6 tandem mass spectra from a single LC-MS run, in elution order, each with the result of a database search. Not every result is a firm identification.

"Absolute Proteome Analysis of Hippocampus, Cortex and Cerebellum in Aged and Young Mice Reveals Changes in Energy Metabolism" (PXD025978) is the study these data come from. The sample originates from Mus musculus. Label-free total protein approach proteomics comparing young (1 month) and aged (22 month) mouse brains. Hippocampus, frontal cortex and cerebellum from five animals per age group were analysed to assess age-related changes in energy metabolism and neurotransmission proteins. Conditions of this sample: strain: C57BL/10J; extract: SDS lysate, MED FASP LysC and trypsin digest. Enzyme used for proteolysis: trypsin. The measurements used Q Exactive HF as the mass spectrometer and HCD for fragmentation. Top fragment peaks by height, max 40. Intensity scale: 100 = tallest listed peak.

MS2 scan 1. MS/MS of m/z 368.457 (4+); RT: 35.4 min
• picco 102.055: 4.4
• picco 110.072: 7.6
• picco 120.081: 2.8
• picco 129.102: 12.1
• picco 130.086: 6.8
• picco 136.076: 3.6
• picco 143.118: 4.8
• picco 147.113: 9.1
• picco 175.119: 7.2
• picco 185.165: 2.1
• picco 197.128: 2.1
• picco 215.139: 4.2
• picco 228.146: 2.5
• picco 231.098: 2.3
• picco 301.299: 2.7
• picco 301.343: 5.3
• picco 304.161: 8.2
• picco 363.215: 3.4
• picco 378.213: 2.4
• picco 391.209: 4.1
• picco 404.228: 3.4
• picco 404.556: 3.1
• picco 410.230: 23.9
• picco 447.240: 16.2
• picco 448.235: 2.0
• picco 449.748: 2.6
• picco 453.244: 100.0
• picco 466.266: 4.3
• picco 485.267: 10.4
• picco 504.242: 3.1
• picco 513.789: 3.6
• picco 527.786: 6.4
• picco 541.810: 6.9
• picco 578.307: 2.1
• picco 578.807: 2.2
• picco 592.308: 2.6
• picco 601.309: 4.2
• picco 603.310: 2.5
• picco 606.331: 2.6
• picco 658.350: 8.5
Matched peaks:
- 102.055: imm E
- 175.119: y(1)
- 215.139: a(2)
- 228.146: internal-AR
- 304.161: y(2)
- 410.230: y(10)(3+)
- 449.748: y(7)-NH3(2+)
- 453.244: y(11)(3+)
- 504.242: y(4)
- 541.810: y(9)-NH3(2+)
- 603.310: y(5)
- 606.331: y(10)-NH3(2+)
Ranked matches:
- IEELARRVAEER: strong, 95%
Modified residues: none
Protein match: Ensconsin (Map7, O88735)
Location: 495-506
Organism: Mus musculus
Precursor neutral mass: 1469.799 Da

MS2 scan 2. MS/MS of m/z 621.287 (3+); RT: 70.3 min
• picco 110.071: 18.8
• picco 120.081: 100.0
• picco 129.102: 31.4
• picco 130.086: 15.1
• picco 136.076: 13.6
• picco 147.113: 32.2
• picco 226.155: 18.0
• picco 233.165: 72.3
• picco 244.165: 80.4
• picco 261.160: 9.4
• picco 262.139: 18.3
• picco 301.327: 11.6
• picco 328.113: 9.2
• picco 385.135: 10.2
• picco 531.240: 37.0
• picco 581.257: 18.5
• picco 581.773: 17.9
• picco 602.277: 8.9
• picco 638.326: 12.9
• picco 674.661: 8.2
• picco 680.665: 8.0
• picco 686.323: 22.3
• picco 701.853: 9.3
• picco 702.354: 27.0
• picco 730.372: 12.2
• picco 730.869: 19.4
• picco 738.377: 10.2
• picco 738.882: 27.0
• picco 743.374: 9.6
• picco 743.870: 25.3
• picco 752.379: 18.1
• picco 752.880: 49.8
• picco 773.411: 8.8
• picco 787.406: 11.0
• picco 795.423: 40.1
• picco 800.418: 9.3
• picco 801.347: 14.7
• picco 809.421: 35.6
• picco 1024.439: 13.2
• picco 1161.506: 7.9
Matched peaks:
- 110.071: imm H
- 120.081: imm F
- 129.102: y(1)-H2O
- 130.086: y(1)-NH3
- 136.076: imm Y
- 147.113: y(1)
- 233.165: a(2)
- 261.160: b(2)
- 262.139: y(2)
- 328.113: internal-DDP
- 385.135: internal-PGDD
- 531.240: y(5)
- 581.257: y(10)(2+)
- 602.277: y(6)
- 686.323: y(12)(2+)
- 801.347: y(14)(2+)
- 1024.439: y(9)
- 1161.506: y(10)
Ranked matches:
- FIDDPIHYQMAPGDDK: very strong, 99%
Modified residues: none
Protein match: Solute carrier organic anion transporter family member 1C1 (Slco1c1, Q9ERB5)
Location: 320-335
Organism: Mus musculus
Precursor neutral mass: 1860.839 Da

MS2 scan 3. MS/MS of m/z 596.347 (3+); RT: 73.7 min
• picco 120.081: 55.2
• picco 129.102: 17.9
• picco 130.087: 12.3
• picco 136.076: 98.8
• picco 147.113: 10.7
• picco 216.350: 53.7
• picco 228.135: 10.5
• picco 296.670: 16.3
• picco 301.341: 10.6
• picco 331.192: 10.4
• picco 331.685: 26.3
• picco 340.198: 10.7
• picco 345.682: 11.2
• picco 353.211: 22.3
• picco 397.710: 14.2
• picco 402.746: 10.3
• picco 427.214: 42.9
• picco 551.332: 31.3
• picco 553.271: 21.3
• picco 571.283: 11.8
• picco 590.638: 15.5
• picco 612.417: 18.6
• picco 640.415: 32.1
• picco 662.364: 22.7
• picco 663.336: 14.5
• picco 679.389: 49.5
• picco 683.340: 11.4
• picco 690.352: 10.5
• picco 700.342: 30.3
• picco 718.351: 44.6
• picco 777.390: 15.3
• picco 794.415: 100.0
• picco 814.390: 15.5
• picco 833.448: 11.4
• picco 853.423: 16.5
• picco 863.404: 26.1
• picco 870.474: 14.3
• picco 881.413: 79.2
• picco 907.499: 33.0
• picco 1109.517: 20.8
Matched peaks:
- 120.081: b(2)-NH3(2+)
- 129.102: y(1)-H2O
- 130.087: y(1)-NH3
- 147.113: y(1)
- 296.670: b(5)(2+)
- 353.211: b(6)(2+)
- 402.746: b(7)(2+)
- 870.474: y(8)
Ranked matches:
- VRAHQLVLPPCDVVIK: strong, 90%
Modified residues: none
Precursor neutral mass: 1786.019 Da
Likely interfering peptide: EGLRDFYLDQFRTK (3+, m/z 596.64): y(4) 551.332, b(5) 571.283, y(5) 679.389, b(6) 718.351, y(6) 794.415, b(7) 881.413, y(7) 907.499

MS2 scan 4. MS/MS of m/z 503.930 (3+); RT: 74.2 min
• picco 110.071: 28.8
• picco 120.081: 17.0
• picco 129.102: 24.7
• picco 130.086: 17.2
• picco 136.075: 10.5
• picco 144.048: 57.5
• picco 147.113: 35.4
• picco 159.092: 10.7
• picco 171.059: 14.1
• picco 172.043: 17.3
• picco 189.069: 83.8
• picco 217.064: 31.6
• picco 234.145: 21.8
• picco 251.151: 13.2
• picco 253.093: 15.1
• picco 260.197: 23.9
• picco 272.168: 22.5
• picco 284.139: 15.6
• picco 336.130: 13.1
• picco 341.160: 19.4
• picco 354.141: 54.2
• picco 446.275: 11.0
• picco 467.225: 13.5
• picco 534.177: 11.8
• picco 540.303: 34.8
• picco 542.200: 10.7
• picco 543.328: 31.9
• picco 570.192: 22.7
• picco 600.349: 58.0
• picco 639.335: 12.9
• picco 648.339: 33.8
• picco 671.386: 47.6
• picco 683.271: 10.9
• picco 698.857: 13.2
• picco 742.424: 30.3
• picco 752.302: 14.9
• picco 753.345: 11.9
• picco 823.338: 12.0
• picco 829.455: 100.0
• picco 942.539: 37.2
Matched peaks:
- 120.081: imm F
- 129.102: y(1)-H2O
- 130.086: y(1)-NH3
- 147.113: y(1)
- 234.145: y(2)
- 698.857: y(13)(2+)
Ranked matches:
- LCDFGISGRLVDSK: weak, 60%
- IPRSETMNSSFLK: very weak, 10%
Different peptides fit this precursor.
Precursor neutral mass: 1508.768 Da

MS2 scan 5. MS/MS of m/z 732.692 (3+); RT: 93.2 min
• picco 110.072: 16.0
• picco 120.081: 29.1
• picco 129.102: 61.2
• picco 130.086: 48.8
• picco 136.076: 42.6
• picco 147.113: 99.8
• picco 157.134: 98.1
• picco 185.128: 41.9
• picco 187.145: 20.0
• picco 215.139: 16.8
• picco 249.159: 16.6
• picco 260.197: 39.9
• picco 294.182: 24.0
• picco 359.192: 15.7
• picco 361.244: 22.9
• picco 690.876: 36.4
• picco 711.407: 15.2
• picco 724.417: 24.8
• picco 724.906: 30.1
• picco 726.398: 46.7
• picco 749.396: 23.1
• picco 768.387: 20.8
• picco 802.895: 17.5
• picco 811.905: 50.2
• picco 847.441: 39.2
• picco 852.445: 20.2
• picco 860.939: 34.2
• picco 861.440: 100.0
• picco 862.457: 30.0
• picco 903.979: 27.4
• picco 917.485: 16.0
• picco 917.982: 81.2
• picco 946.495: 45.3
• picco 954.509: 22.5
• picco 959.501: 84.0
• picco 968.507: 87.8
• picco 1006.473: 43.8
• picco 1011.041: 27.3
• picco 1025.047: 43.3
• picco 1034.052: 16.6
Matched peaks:
- 120.081: imm F
- 129.102: y(1)-H2O
- 130.086: y(1)-NH3
- 136.076: imm Y
- 147.113: y(1)
- 157.134: a(2)
- 185.128: b(2)
- 294.182: y(2)
- 1006.473: y(17)(2+)
Ranked matches:
- AIADYLRSNGYEEAYSVFK: weak, 60%
Precursor neutral mass: 2195.054 Da

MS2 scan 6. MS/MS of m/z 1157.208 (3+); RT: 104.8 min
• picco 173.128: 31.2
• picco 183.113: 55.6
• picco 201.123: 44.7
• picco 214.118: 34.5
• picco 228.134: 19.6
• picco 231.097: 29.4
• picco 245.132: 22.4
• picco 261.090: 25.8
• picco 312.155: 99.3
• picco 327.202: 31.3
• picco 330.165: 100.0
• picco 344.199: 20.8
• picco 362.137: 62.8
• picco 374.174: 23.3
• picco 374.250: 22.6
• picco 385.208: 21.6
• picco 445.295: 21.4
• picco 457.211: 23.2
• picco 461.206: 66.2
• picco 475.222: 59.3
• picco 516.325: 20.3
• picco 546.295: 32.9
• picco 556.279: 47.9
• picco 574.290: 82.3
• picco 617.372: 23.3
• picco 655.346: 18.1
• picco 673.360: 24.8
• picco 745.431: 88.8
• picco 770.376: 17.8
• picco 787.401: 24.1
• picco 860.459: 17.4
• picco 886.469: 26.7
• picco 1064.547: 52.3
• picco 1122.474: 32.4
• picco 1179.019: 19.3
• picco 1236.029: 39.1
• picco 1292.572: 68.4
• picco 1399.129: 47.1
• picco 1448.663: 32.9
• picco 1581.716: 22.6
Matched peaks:
- 173.128: a(2)
- 183.113: b(2)-H2O
- 201.123: b(2)
- 214.118: internal-VN
- 228.134: internal-LN
- 231.097: internal-TE
- 245.132: internal-ML
- 261.090: internal-EM
- 312.155: b(3)-H2O
- 327.202: internal-LVN
- 330.165: b(3)
- 344.199: internal-MLV
- 362.137: internal-TEM
- 374.174: internal-EML
- 374.250: y(3)
- 461.206: b(4)
- 475.222: internal-TEML
- 516.325: y(5)
- 546.295: a(5)
- 556.279: b(5)-H2O
- 574.290: b(5)
- 617.372: y(6)
- 655.346: b(6)-H2O
- 673.360: b(6)
- 745.431: y(8)
- 770.376: b(7)-NH3
- 787.401: b(7)
- 860.459: y(9)
- 886.469: b(8)
- 1064.547: y(11)
- 1122.474: y(22)(2+)
- 1179.019: y(23)(2+)
- 1236.029: y(24)(2+)
- 1292.572: y(25)(2+)
- 1399.129: y(27)(2+)
- 1448.663: y(28)(2+)
- 1581.716: y(16)
Ranked matches:
- VTEMLVNVLNICSDDELGSEEDGFDGATAAARK: very strong, 99%
Modified residues: none
Protein match: Protein phosphatase 3 catalytic subunit alpha (Ppp3ca, P63328)
Location: 361-393
Organism: Mus musculus
Precursor neutral mass: 3468.602 Da